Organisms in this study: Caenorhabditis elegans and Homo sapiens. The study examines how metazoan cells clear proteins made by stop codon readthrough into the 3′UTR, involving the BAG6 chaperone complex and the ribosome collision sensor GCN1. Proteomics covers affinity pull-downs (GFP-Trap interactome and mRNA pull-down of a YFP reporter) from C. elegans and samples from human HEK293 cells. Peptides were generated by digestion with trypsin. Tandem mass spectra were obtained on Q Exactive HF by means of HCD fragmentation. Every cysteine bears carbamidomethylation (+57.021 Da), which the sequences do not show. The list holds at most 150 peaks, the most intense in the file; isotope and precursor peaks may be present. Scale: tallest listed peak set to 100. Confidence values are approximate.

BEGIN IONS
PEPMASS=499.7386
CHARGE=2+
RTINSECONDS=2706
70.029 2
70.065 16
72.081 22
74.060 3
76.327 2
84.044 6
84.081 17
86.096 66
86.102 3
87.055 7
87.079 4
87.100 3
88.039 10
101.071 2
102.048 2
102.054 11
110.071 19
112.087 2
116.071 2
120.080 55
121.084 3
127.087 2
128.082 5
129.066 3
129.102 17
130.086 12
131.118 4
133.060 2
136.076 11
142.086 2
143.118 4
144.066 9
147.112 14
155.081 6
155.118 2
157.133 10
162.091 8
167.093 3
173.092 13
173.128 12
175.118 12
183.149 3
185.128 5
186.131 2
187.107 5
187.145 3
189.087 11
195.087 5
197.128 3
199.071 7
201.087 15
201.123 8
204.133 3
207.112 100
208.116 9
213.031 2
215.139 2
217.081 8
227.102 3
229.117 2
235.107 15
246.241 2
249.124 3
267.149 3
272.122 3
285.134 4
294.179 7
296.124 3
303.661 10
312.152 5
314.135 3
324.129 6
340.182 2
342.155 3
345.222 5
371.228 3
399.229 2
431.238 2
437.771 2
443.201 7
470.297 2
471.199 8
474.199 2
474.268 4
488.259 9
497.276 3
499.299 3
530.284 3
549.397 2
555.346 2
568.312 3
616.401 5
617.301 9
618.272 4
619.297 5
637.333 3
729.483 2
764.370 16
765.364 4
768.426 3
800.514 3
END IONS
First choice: SFFEGHFK
Confidence in the match: 0.99
Mods: none | Molecular formula: C49H63N11O12 | Error: -3.1 ppm | Matched intensity: 43% | Protein match: Gem-associated protein 4 (GEMIN4, P57678) | Residues: 776-783 | Precursor neutral mass: 997.463 Da | Residues whose order the peaks leave open: S1-F2
Ion assignments:
147.112,y1
294.179,y2
431.238,y3
488.259,y4
617.301,y5
764.370,y6
235.107,b2
129.102,y1-H2O
130.086,y1-NH3
207.112,a2
324.129,int(EGH)
342.155,int(GHF)
471.199,int(FEGH)
84.044,immonium E-H2O
84.081,immonium K-NH3
102.054,immonium E
110.071,immonium H
120.080,immonium F
121.084,immonium F 13C
208.116,a2 13C